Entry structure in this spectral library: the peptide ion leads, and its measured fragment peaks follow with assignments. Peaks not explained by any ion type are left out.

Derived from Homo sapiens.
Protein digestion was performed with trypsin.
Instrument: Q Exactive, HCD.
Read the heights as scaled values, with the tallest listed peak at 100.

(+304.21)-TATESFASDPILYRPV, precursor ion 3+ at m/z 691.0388
102.055:8 = immonium E
112.087:4 = immonium R-NH3
120.081:100 = immonium F
136.076:5 = immonium Y
183.149:25 = int PI-CO
207.113:7 = int SF-CO
211.144:16 = int PI
215.139:18 = y2
231.097:7 = int TE
235.108:5 = int SF
300.119:5 = int SDP
324.228:8 = int PIL
371.240:7 = y3
406.262:12 = b1
433.255:5 = int LYR
477.299:19 = b2
534.302:13 = y4
560.336:10 = b3-H2O
578.347:18 = b3
643.392:10 = int PILYR
647.387:28 = y5
679.394:4 = a4
707.389:26 = b4
760.470:11 = y6
776.410:37 = b5-H2O
794.421:33 = b5
857.524:66 = y7
941.488:4 = b6
1059.582:6 = y9
1214.587:4 = b9
Certainty: 0.99

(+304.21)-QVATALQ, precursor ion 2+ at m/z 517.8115
101.071:7 = immonium Q
145.097:3 = int AT-CO
147.076:100 = y1
155.081:13 = int AT-H2O
173.092:6 = int AT
243.133:5 = y2-NH3
260.160:18 = y2
305.214:8 = tag ion
405.277:12 = a1
433.272:98 = b1
504.346:11 = a2
515.315:2 = b2-NH3
532.341:68 = b2
575.383:4 = a3
603.378:46 = b3
676.430:6 = a4
686.414:52 = b4-H2O
704.425:45 = b4
747.467:8 = a5
757.451:14 = b5-H2O
775.462:23 = b5
Certainty: 0.99

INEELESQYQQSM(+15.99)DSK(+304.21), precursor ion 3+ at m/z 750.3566
101.071:43 = immonium Q
102.055:21 = immonium E
136.076:91 = immonium Y
198.087:13 = int SQ-H2O
211.108:17 = b2-NH3
215.139:16 = int EL-CO
216.098:53 = int SQ
228.134:46 = b2
243.134:24 = int EL
244.093:46 = int NE
259.092:18 = int EE
292.129:39 = int QY
305.214:24 = tag ion
357.176:32 = b3
373.135:56 = int NEE
451.320:83 = y1
469.193:14 = b4-NH3
486.219:32 = b4
538.352:100 = y2
653.378:83 = y3
736.415:29 = y4-CH4SO
800.414:15 = y4
823.447:46 = y5-CH4SO
887.445:23 = y5
Certainty: 0.99

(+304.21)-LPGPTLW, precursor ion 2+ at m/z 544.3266
155.081:5 = int PG
159.092:10 = immonium W
171.113:5 = int PT-CO
181.097:11 = int PT-H2O
199.107:2 = int PT
205.097:18 = y1
238.118:6 = int GPT-H2O
252.134:1 = int PGP
256.129:2 = int GPT
305.214:16 = tag ion
318.181:5 = y2
353.182:2 = int PGPT
390.303:27 = a1
418.298:100 = b1
515.350:3 = b2
572.372:46 = b3
742.477:2 = a5
752.461:9 = b5-H2O
770.472:6 = b5
Certainty: 0.95

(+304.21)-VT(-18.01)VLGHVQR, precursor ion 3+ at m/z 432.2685
110.072:44 = immonium H
158.092:5 = y1-NH3
167.093:6 = int GH-CO
175.119:25 = y1
195.088:18 = int GH
209.140:6 = int HV-CO
237.135:4 = int HV
270.156:11 = y4^2+
286.151:6 = y2-NH3
294.156:9 = int GHV
298.666:6 = y5^2+
303.177:8 = y2
305.214:29 = tag ion
308.171:16 = int LGH
376.288:8 = a1
402.246:18 = y3
404.283:9 = b1
407.240:6 = int VLGH
487.320:100 = b2
539.305:8 = y4
558.393:4 = a3
586.388:14 = b3
596.326:31 = y5
709.410:35 = y6
808.479:4 = y7
891.517:5 = y8
Certainty: 0.90

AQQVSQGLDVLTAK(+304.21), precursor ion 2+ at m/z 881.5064
101.071:62 = immonium Q
183.076:26 = b2-NH3
200.103:93 = b2
200.139:27 = int QV-CO
216.098:17 = int SQ
228.134:20 = int QV
257.124:18 = int QQ
273.119:11 = int SQG
286.139:10 = int GLD
297.155:13 = int QVS-H2O
305.214:15 = tag ion
311.135:24 = b3-NH3
315.166:8 = int QVS
328.161:97 = b3
399.236:7 = a4
414.198:7 = int QGLD
427.230:19 = b4
451.320:84 = y1
522.357:70 = y2
623.405:100 = y3
736.489:72 = y4
835.557:28 = y5
950.584:31 = y6
1063.668:8 = y7
1120.689:23 = y8
1335.780:13 = y10
Certainty: 0.99